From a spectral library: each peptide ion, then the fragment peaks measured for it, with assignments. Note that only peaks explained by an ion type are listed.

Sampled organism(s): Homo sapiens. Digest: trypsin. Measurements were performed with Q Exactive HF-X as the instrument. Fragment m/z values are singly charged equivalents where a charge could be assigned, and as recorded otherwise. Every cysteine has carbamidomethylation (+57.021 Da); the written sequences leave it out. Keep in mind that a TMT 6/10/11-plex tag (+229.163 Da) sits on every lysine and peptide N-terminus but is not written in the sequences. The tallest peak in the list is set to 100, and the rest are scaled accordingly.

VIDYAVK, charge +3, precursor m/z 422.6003
```
136.0761 50 Imm-Y
230.1710 22 intact tag
301.2446 9 a1+
329.2405 22 b1+
359.2504 2 y1-NH3+
376.2769 71 y1+
414.3287 2 a2+
442.3239 10 b2+
475.3455 42 y2+
546.3828 10 y3+
557.3514 100 b3+
692.4196 9 y4-NH3+
720.4150 22 b4+
763.4565 2 a5+
791.4524 6 b5+
```
Match probability: 0.99

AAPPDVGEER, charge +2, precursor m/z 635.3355
```
102.0551 15 Imm-E
112.0872 8 Imm-R-NH3
141.1026 6 int AP-CO
158.0928 12 y1-NH3+
169.0976 5 int AP
175.1194 69 y1+
187.0719 8 int GE
213.0875 6 int PD
230.1709 98 intact tag
273.2131 32 a1+
287.1356 8 y2-NH3+
301.2081 72 b1+
304.1623 51 y2+
310.1405 15 int PPD
344.2503 31 a2+
372.2454 86 b2+
409.2091 7 int PPDV
469.2982 8 b3+
490.2272 6 y4+
589.2956 100 y5+
595.2737 10 int PPDVGE
681.3786 51 b5+
704.3215 6 y6+
780.4476 5 b6+
801.3755 11 y7+
837.4704 8 b7+
881.4028 9 y8-NH3+
898.4290 44 y8+
966.5115 4 b8+
969.4663 17 y9+
1269.6669 91 precursor+
```
Match probability: 0.99